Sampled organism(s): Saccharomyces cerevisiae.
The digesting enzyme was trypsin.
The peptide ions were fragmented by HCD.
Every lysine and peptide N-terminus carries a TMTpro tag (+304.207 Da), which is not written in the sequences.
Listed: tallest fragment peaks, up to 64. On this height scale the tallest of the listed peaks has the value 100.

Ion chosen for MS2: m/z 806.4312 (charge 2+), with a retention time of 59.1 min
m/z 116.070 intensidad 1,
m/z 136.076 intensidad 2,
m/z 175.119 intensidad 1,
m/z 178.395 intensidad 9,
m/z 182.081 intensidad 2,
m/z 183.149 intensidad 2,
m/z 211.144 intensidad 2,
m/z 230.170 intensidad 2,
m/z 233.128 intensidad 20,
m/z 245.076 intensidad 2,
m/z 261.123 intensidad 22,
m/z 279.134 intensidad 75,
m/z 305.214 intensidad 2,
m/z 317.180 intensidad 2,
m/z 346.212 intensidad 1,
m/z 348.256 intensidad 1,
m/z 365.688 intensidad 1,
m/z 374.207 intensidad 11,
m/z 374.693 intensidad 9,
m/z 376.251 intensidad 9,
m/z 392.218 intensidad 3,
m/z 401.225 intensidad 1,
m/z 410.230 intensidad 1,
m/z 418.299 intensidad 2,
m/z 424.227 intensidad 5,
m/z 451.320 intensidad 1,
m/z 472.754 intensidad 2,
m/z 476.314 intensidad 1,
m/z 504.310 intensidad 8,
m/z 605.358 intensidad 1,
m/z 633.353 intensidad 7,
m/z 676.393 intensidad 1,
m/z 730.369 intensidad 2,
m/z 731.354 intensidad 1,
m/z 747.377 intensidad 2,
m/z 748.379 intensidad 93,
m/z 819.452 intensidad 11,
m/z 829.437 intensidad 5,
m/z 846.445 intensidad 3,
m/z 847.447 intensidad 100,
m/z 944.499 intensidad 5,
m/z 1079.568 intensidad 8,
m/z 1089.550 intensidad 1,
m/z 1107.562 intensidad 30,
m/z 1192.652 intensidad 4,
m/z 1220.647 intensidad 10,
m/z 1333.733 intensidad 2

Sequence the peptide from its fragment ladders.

Neutral precursor mass: 1610.848 Da, from m/z 806.4312 at charge 2+.

Reading the y ions from the C-terminus, with water plus a proton (19.018) as the start:
y1 182.081: +163.063 = Y
y2 279.134: +97.053 = P
y3 392.218: +113.084 = L/I
MH+ minus the last y ion: 1219.64 = residues not identified by this step

b ions: N-terminus first, starting mass one proton (1.007):
b1 376.251: +375.244 = A with the terminal +304.21
b2 504.310: +128.059 = Q
b3 633.353: +129.043 = E
b4 748.379: +115.026 = D
b5 847.447: +99.068 = V
b6 944.499: +97.052 = P
b7 1107.562: +163.063 = Y
b8 1220.647: +113.085 = L/I
b9 1333.733: +113.086 = L/I
Between the last b ion and the whole peptide (MH+ - H2O): 260.11 = perhaps L/I + M(+15.99), or P + Y (order unknown)

Record: peptide AQEDVPYLLPY, matched; mass 1610.852 Da, calculated. The masses do not tell L from I, so that choice is not read from the ladders.

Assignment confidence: confident
Labelled peaks: 136.076 [Y immonium] | 182.081 [y_1] | 183.149 [LP-CO internal] | 211.144 [LP internal] | 245.076 [ED internal] | 261.123 [y_2-H2O] | 279.134 [y_2] | 305.214 [tag ion] | 348.256 [a_1] | 374.207 [y_3-H2O] | 376.251 [b_1] | 392.218 [y_3] | 476.314 [a_2] | 504.310 [b_2] | 605.358 [a_3] | 633.353 [b_3] | 730.369 [b_4-H2O] | 731.354 [b_4-NH3] | 748.379 [b_4] | 819.452 [a_5] | 829.437 [b_5-H2O] | 847.447 [b_5] | 944.499 [b_6] | 1079.568 [a_7] | 1089.550 [b_7-H2O] | 1107.562 [b_7] | 1192.652 [a_8] | 1220.647 [b_8] | 1333.733 [b_9]